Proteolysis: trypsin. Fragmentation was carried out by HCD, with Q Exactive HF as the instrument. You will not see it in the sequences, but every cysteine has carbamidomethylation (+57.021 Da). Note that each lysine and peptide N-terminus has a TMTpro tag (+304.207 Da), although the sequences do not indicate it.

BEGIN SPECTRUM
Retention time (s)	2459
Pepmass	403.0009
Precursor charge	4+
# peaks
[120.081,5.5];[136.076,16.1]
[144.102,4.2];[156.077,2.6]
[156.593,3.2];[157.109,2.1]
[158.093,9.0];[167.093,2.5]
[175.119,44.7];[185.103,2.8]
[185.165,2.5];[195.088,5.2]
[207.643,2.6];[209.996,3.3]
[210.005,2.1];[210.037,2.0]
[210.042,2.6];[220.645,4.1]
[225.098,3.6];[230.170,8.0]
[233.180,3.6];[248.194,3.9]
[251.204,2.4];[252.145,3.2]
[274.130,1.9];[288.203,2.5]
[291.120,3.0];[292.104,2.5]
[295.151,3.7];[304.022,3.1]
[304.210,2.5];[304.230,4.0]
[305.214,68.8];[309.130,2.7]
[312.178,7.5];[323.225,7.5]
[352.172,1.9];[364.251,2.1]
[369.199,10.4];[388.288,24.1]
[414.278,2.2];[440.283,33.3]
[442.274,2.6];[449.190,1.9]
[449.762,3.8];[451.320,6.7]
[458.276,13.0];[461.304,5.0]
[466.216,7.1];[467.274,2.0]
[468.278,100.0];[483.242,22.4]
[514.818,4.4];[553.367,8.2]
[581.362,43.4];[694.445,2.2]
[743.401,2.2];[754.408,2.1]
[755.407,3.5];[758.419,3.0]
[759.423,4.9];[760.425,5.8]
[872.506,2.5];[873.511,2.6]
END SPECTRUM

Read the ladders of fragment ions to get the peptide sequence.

Given a precursor m/z of 403.0009 and a charge of 4+, the neutral mass equals 1607.974 Da.

The y series goes from the C-terminus, and its starting value is water plus a proton (19.018):
y1 175.119: +156.101 = R
y2 312.178: +137.059 = H
y3 369.199: +57.021 = G
y4 483.242: +114.043 = N
Last y ion to whole peptide (MH+): 1125.74 = an unresolved gap

b series (read from the N-terminus; start 1.007, a proton):
b1 468.278: +467.271 = Y with the terminal +304.21
b2 581.362: +113.084 = L/I
b3 694.445: +113.083 = L/I

The complement of y 483.242 lies 432.30 from b 694.445: K(+304.21)

This spectrum was matched to YLLKNGHR, which has a computed mass of 1607.976 Da. The ladders do not distinguish L from I.

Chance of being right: 99%
What each peak is: Y immonium at 136.076, y2 2+ at 156.593, y1-H2O at 157.109, y1-NH3 at 158.093, GH-CO internal at 167.093, y1 at 175.119, y3 2+ at 185.103, GH internal at 195.088, y2-NH3 at 295.151, cleaved tag at 305.214, NGH internal at 309.130, y2 at 312.178, y3-NH3 at 352.172, y3 at 369.199, a1 at 440.283, y5-NH3 2+ at 449.762, y5 2+ at 458.276, y4-NH3 at 466.216, b1 at 468.278, y4 at 483.242, y6 2+ at 514.818, a2 at 553.367, b2 at 581.362, b3 at 694.445